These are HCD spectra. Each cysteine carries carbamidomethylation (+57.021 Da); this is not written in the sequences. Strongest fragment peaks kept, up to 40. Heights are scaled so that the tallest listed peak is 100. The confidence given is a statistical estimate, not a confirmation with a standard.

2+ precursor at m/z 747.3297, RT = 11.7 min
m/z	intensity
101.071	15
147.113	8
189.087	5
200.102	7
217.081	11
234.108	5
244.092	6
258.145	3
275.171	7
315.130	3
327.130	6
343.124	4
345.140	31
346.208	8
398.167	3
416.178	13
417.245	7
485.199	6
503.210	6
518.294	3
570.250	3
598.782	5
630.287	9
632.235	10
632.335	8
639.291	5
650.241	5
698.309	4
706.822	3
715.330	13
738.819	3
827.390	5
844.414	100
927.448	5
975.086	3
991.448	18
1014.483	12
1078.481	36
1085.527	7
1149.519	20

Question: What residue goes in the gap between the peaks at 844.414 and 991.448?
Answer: Taking the difference yields 147.034, in agreement with methionine (M) with oxidation, residue mass 147.035.

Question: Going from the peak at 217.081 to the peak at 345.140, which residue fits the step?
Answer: Gap of 128.059 observed, consistent with residue mass 128.059 for glutamine (Q).

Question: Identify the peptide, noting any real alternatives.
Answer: TDQASM(ox)PDNTAAQK
Certainty: secure

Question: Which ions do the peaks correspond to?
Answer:
| m/z | ion |
|---|---|
| 147.113 | y1 |
| 275.171 | y2 |
| 346.208 | y3 |
| 417.245 | y4 |
| 518.294 | y5 |
| 632.335 | y6 |
| 844.414 | y8 |
| 991.448 | y9 |
| 1078.481 | y10 |
| 1149.519 | y11 |
| 639.291 | y12++ |
| 217.081 | b2 |
| 345.140 | b3 |
| 416.178 | b4 |
| 503.210 | b5 |
| 650.241 | b6 |
| 258.145 | y2-NH3 |
| 827.390 | y8-NH3 |
| 927.448 | y9-CH4SO |
| 1014.483 | y10-CH4SO |
| 1085.527 | y11-CH4SO |
| 630.287 | y12-H2O++ |
| 327.130 | b3-H2O |
| 398.167 | b4-H2O |
| 485.199 | b5-H2O |
| 632.235 | b6-H2O |
| 189.087 | a2 |
| 715.330 | precursor-CH4SO++ |
| 738.819 | precursor-NH3++ |
| 200.102 | QA internal |
| 244.092 | DQ internal |
| 315.130 | DQA internal |
| 570.250 | PDNTAA internal |
| 101.071 | immonium Q |

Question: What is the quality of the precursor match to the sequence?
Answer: The m/z should be 747.3305 in theory, so the error is -1.0 ppm.

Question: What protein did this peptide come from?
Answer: Myosin-11 (MYH11, P35749), residues 367 to 380; number of other genes with the same peptide: 1.

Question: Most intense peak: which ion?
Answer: Assignment for m/z 844.414: y8, i.e. the last 8 residues (PDNTAAQK), charge 1+.